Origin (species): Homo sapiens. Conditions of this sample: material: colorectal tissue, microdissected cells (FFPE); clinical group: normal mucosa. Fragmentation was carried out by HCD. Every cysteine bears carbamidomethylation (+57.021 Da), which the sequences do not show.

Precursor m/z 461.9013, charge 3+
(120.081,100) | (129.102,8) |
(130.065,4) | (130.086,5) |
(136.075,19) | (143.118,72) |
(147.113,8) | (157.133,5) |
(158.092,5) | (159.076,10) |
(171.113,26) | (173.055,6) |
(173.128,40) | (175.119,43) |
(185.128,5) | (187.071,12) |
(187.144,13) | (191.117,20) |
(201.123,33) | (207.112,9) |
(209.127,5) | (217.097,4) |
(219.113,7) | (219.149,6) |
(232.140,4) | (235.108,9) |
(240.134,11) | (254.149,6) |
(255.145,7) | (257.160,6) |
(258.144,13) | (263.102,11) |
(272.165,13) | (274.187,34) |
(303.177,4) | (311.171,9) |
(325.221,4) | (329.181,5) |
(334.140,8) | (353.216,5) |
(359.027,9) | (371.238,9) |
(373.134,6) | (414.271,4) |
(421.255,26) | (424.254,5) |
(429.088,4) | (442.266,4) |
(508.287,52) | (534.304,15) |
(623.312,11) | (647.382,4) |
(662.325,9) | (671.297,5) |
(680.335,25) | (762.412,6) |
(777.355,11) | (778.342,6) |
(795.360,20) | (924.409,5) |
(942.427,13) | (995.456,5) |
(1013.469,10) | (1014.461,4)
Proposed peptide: GLSLAFDGDSFVR
Reliability: 0.99
Other contenders: -
Molecular formula: C62H94N16O20
Bond coverage: 11 of 12
Protein: IgGFc-binding protein (FCGBP, Q9Y6R7)
Species: Homo sapiens
Measured neutral mass: 1382.682 Da
Stretches of unproven order: G1-L2
Annotated peaks:
| m/z | ion |
|---|---|
| 120.081 | Imm-F |
| 143.118 | a2 |
| 157.133 | LA-CO internal |
| 158.092 | y1-NH3 |
| 171.113 | b2 |
| 173.055 | DG internal |
| 173.128 | LS-CO internal |
| 175.119 | y1 |
| 185.128 | LA internal |
| 191.117 | AF-CO internal |
| 201.123 | LS internal |
| 207.112 | SF-CO internal |
| 217.097 | SF-H2O internal |
| 219.113 | AF internal |
| 235.108 | SF internal |
| 240.134 | b3-H2O |
| 257.160 | y2-NH3 |
| 258.144 | b3 |
| 263.102 | FD internal |
| 274.187 | y2 |
| 334.140 | AFD internal |
| 353.216 | b4-H2O |
| 414.271 | a5 |
| 421.255 | y3 |
| 424.254 | b5-H2O |
| 442.266 | b5 |
| 508.287 | y4 |
| 623.312 | y5 |
| 662.325 | y6-H2O |
| 680.335 | y6 |
| 777.355 | y7-H2O |
| 778.342 | y7-NH3 |
| 795.360 | y7 |
| 942.427 | y8 |
| 995.456 | y9-H2O |
| 1013.469 | y9 |